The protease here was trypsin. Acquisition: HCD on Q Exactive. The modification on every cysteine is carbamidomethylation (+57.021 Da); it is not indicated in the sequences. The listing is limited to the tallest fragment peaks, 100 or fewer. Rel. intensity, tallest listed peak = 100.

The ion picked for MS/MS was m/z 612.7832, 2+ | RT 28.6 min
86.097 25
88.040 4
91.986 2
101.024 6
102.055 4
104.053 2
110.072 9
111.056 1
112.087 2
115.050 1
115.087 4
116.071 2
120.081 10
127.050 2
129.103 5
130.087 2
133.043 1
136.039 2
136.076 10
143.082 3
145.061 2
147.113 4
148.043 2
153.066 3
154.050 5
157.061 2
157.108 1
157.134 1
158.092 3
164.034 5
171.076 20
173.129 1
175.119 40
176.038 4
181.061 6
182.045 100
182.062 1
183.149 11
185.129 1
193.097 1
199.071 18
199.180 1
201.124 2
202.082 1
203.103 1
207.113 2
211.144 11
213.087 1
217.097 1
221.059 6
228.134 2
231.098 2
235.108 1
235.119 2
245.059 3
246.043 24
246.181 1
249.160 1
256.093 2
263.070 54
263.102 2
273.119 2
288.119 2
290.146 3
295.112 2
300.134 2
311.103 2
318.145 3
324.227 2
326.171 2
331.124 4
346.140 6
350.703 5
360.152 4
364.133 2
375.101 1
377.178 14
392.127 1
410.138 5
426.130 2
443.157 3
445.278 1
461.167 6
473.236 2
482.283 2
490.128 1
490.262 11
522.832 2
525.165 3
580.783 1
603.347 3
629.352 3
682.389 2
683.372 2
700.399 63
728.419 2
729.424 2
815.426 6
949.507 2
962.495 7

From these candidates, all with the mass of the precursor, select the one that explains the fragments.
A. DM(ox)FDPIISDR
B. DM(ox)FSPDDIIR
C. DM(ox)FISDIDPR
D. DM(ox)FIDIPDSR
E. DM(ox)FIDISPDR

DM(ox)FDPIISDR, listed as A. The b and y ion matches total 12 for A, 5 for B, 5 for C, 6 for D and 6 for E.

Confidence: near certain, 99%
Ion assignments:
* 86.097 = L/I immonium
* 88.040 = a(1)
* 104.053 = M immonium
* 112.087 = R-17 immonium
* 120.081 = F immonium
* 157.108 = y(1)-18
* 158.092 = y(1)-17
* 173.129 = int IS-28
* 175.119 = y(1)
* 183.149 = int PI-28
* 199.071 = b(2)-64
* 201.124 = int IS
* 211.144 = int PI
* 213.087 = int DP
* 235.108 = int FD-28
* 245.059 = b(2)-18
* 263.070 = b(2)
* 263.102 = int FD
* 273.119 = y(2)-17
* 290.146 = y(2)
* 295.112 = int M(ox)F
* 324.227 = int PII
* 326.171 = int DPI
* 346.140 = b(3)-64
* 350.703 = y(6)^2
* 360.152 = y(3)-17
* 377.178 = y(3)
* 392.127 = b(3)-18
* 410.138 = b(3)
* 461.167 = b(4)-64
* 473.236 = y(4)-17
* 490.262 = y(4)
* 525.165 = b(4)
* 580.783 = precursor-64^2
* 603.347 = y(5)
* 682.389 = y(6)-18
* 683.372 = y(6)-17
* 700.399 = y(6)
* 815.426 = y(7)
* 962.495 = y(8)